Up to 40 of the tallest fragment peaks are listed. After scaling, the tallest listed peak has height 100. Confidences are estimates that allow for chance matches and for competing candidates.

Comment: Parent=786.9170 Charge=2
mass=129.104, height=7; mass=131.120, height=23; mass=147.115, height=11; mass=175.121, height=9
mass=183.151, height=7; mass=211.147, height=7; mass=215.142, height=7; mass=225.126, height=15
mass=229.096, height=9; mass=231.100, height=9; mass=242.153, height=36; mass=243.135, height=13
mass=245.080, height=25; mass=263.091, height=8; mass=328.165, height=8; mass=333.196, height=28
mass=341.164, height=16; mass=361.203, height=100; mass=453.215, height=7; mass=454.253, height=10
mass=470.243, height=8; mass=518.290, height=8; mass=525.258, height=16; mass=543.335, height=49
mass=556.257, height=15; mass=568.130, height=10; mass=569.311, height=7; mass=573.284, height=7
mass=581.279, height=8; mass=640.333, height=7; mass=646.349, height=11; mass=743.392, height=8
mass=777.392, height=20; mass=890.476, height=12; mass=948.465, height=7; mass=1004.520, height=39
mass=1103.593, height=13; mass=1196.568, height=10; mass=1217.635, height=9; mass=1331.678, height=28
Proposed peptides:
1. LQNNVNLMQELEK: very strong
Chemical formula: C66H113N19O23S; Explained intensity: 37%; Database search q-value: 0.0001; Order taken from the database: L1-Q2, E10-E12
Annotated peaks:
| m/z | ion |
|---|---|
| 147.115 | y1+ |
| 518.290 | y4+ |
| 646.349 | y5+ |
| 777.392 | y6+ |
| 890.476 | y7+ |
| 1004.520 | y8+ |
| 1103.593 | y9+ |
| 1217.635 | y10+ |
| 1331.678 | y11+ |
| 242.153 | b2+ |
| 470.243 | b4+ |
| 569.311 | b5+ |
| 129.104 | y1-H2O+ |
| 225.126 | b2-NH3+ |
| 453.215 | b4-NH3+ |
| 328.165 | internal-NNV |

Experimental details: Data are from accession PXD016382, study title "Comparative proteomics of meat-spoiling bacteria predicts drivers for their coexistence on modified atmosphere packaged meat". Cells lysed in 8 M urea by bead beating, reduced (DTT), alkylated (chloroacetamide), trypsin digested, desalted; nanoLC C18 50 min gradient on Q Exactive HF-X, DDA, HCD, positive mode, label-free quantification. Experimental condition: material: bacterial cells; medium: meat simulation medium; time: exponential growth phase. Cleavage enzyme: trypsin. Instrument used: Q Exactive HF-X. Fragmentation used: HCD.